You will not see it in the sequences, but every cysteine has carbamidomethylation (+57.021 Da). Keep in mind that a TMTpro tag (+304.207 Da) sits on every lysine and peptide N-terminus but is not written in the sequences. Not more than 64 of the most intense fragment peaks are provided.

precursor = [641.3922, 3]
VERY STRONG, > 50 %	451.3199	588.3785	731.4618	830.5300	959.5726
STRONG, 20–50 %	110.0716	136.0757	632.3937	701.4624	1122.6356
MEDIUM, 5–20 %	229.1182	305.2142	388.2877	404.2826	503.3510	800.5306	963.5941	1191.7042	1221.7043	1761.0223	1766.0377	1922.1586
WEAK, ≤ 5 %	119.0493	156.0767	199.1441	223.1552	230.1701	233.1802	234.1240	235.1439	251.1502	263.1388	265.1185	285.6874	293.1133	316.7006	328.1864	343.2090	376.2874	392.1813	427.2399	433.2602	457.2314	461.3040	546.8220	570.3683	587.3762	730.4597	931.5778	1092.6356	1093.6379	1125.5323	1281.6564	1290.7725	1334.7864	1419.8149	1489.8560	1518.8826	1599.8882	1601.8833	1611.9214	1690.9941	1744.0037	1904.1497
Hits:
#1 VVEVVEYVLHK [firm]
Modifications: only the fixed ones
Elemental formula: C78[13C]14H150N16[15N]4O23
Monoisotopic mass: 1921.1534 Da
Bond coverage: 10 of 10
Fragment matches:
y2	588.3785
b6	959.5726
b4	731.4618
y1	451.3199
b5	830.5300
Imm-Y	136.0757
y3	701.4624
b3	632.3937
b7	1122.6356
Imm-H	110.0716
p	1922.1586
b1	404.2826
y4	800.5306
y5	963.5941
b8	1221.7043
b2	503.3510
cleaved tag	305.2142
internal VE	229.1182
y7	1191.7042
y6 isotope	1093.6379
internal LH	251.1502
b9	1334.7864
y6	1092.6356
y2-H2O	570.3683
internal VEY	392.1813
internal VEV	328.1864
a1	376.2874
y10	1518.8826
a6	931.5778
internal YV	263.1388
internal EY	293.1133
internal YV-CO	235.1439
y6++	546.8220
internal LH-CO	223.1552
internal EY-CO	265.1185
y9	1419.8149
internal EVVE	457.2314
y8	1290.7725
internal VV	199.1441

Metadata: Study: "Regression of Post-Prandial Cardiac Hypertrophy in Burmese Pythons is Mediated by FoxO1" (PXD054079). Species: Python bivittatus. Sample details: material: heart ventricle tissue; mixed: pooled feeding timepoints (TMT multiplex). Protein digestion was performed with trypsin. Acquisition instrument: Q Exactive HF-X. The peak lists were processed by MaxQuant, which moves fragments of known charge to their 1+ m/z.